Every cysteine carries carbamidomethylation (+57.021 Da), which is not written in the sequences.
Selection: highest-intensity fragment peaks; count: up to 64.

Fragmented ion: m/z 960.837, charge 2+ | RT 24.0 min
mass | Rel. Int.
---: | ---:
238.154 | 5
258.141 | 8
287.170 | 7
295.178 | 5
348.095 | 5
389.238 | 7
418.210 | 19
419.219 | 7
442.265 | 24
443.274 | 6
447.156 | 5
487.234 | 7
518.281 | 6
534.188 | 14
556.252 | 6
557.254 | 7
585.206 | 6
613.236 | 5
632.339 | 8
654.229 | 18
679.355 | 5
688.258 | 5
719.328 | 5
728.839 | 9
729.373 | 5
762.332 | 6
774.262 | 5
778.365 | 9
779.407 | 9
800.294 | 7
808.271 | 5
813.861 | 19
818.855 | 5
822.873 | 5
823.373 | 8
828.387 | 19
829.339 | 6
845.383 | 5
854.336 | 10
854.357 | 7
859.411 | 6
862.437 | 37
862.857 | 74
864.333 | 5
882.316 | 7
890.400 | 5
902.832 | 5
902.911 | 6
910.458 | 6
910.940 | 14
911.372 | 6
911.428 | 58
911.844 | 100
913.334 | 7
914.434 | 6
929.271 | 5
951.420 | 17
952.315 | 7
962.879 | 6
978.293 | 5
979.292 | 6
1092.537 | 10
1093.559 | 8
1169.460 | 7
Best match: ASKMS(ph)S(ph)PET(ph)DEEIEK
Probability correct: 0.99
PTMs: phosphorylation on S5, phosphorylation on S6 and phosphorylation on T9; Monoisotopic mass: 1919.6550 Da; Backbone bonds with an ion: 7 of 14; Taxon: Homo sapiens
Matched peaks:
* 911.844 = parent-H3PO4(2+)
* 418.210 = b_4
* 654.229 = b_6-H3PO4
* 258.141 = y_2-H2O
* 952.315 = parent-NH3(2+)
* 487.234 = b_5-H3PO4
* 389.238 = y_3
* 1169.460 = y_9
* 287.170 = b_3
* 518.281 = y_4
* 979.292 = b_8+i
* 585.206 = b_5
* 978.293 = b_8
* 774.262 = b_13-H3PO4(2+)
* 845.383 = y_7-H3PO4

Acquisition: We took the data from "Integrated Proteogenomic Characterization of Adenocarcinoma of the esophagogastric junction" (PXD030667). Sample: Homo sapiens. The digest was prepared with trypsin. The experiment used autoflex as its mass spectrometer.